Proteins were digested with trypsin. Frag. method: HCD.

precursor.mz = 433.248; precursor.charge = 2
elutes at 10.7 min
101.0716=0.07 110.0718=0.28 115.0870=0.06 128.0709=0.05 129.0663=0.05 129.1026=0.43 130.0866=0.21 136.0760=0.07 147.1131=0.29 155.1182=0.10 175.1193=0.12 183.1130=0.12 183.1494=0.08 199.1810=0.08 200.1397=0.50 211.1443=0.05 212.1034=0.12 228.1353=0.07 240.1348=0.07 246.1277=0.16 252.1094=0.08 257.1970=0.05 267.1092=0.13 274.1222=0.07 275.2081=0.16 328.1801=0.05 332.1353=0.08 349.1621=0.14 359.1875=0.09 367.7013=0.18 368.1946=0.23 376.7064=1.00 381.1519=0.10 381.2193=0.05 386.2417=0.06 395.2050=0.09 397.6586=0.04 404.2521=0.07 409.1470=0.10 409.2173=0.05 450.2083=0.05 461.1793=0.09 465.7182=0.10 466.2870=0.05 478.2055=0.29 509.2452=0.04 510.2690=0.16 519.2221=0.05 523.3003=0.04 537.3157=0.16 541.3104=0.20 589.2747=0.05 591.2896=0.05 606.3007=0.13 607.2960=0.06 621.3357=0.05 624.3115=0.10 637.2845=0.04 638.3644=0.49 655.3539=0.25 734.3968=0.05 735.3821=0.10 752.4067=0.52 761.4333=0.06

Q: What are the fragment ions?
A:
147.1131,y1
275.2081,y2
404.2521,y3
541.3104,y4
655.3539,y5
328.1801,y5^2
752.4067,y6
376.7064,y6^2
211.1443,b2
591.2896,b5
129.1026,y1-H2O
130.0866,y1-NH3
257.1970,y2-H2O
386.2417,y3-H2O
523.3003,y4-H2O
734.3968,y6-H2O
735.3821,y6-NH3
367.7013,y6-H2O^2
368.1946,y6-NH3^2
183.1494,a2
212.1034,int PN
252.1094,int NH
267.1092,int HE
349.1621,int PNH
381.1519,int NHE
395.2050,int HEK
478.2055,int PNHE
509.2452,int NHEK
606.3007,int PNHEK
110.0718,Imm-H

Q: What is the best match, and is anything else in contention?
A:
* IPNHEKK [99%]

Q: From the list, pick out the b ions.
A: b2 and b5.

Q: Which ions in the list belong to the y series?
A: y1, y2, y3, y4, y5 and y6.